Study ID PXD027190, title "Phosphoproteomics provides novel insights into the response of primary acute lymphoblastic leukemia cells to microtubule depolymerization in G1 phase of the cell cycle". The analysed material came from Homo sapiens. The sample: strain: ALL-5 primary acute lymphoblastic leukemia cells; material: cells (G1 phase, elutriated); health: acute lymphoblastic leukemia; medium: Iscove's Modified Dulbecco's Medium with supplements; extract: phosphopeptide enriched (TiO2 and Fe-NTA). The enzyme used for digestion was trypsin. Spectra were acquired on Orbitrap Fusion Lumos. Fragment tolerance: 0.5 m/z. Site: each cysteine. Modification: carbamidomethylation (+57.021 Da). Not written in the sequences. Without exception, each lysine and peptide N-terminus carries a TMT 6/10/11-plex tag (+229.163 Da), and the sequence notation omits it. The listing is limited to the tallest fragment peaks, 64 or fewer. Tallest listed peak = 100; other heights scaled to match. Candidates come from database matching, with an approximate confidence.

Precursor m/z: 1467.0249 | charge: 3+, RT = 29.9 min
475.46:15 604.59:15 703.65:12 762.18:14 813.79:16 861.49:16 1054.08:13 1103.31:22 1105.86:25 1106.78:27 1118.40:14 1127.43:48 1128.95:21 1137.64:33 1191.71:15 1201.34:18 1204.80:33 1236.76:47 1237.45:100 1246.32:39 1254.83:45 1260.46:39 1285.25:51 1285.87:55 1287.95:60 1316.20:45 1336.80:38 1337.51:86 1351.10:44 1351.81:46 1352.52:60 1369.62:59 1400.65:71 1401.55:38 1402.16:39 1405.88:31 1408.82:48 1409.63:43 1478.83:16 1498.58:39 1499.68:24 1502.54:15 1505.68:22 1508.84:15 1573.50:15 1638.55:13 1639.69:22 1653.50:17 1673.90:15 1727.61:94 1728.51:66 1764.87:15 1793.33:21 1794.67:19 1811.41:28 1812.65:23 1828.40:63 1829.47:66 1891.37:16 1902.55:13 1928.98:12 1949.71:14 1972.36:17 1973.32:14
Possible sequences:
1) VQGEAVSNIQENTQTPTVQEES[Phospho]EEEEVDETGVEVK (0.45)
2) VQGEAVSNIQENTQT[Phospho]PTVQEESEEEEVDETGVEVK (0.30)
3) VQGEAVSNIQENTQTPT[Phospho]VQEESEEEEVDETGVEVK (0.10)
4) VQGEAVS[Phospho]NIQENTQTPTVQEESEEEEVDETGVEVK (0.05)
Localization is not certain.
Protein's organism: Homo sapiens
Measured neutral mass: 4398.053 Da
What each peak is (top candidate): y6 at 861.49, b19-H2O++ at 1118.40, b9 or b19++ at 1127.43, y17-NH3++ or y17-H2O++ at 1128.95, y17++ at 1137.64, y9 at 1204.80, y19++ at 1237.45, y20++ at 1285.87, y21++ at 1336.80, y22++ at 1400.65, y23-H3PO4++ at 1402.16, b12 at 1498.58, b12 isotope at 1499.68, y12-H2O at 1573.50, b27-H2O++ at 1638.55, b14 at 1727.61, b14 isotope at 1728.51, b30-H2O++ at 1811.41, y33++ at 1972.36